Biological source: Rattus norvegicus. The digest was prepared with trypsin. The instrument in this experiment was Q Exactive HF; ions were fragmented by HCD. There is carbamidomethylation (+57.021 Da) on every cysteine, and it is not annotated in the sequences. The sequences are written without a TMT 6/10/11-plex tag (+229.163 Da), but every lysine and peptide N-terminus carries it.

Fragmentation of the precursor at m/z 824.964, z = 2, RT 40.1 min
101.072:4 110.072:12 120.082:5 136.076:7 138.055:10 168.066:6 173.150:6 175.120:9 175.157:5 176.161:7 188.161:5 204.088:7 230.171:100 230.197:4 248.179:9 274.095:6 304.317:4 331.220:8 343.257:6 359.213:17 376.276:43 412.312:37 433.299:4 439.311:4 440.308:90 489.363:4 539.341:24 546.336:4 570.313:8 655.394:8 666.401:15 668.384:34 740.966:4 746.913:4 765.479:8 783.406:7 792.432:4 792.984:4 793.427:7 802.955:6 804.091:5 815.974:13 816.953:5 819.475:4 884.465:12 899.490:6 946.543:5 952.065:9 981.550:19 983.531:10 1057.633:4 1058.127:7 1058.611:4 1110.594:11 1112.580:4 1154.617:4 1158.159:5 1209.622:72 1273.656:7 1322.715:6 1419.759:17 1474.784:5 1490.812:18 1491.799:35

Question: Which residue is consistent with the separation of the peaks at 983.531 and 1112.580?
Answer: Difference 129.049, in line with glutamate (E) (residue mass 129.043).

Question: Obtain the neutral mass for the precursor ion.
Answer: Mass (neutral) 1647.913 Da, computed as (m/z − 1.00728) × 2.

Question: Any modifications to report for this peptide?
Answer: Nope.

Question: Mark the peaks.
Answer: 136.076 (imm(Y)) | 230.171 (intact tag) | 376.276 (y1) | 412.312 (a2) | 440.308 (b2) | 539.341 (y2) | 666.401 (b4) | 668.384 (y3) | 765.479 (b5) | 783.406 (y4) | 815.974 (precursor-H2O^2+) | 884.465 (y5) | 981.550 (b7) | 983.531 (y6) | 1110.594 (b8) | 1112.580 (y7) | 1209.622 (y8) | 1273.656 (b9) | 1322.715 (y9)

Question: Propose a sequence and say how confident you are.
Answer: PLPEVTDEYK
Estimated probability: 99%

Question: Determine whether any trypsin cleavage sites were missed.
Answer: No site was missed.

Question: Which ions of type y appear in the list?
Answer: y1, y2, y3, y4, y5, y6, y7, y8 and y9.

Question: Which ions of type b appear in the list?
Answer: b2, b4, b5, b7, b8 and b9.